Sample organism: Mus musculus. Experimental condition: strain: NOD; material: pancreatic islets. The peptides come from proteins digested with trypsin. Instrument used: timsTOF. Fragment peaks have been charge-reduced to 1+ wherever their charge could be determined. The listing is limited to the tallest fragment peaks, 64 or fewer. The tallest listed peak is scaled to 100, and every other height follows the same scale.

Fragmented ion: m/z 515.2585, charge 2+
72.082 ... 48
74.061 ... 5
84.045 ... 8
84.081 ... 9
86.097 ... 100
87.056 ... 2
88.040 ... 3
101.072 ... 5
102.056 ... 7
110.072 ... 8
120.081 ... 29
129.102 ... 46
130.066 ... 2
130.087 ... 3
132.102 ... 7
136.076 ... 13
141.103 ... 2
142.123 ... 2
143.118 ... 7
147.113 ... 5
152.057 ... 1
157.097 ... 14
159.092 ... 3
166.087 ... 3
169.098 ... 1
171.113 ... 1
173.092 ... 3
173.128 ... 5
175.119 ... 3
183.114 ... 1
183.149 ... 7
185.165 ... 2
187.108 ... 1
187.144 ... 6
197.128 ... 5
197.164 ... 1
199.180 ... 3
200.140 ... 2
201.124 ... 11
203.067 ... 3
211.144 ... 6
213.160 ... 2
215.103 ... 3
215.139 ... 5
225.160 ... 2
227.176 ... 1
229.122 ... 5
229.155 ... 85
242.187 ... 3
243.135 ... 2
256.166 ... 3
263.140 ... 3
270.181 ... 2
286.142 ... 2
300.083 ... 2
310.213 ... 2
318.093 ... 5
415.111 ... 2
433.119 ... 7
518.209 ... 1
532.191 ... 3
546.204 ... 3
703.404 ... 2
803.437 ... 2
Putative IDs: no confident match
Neutral mass: 1028.502 Da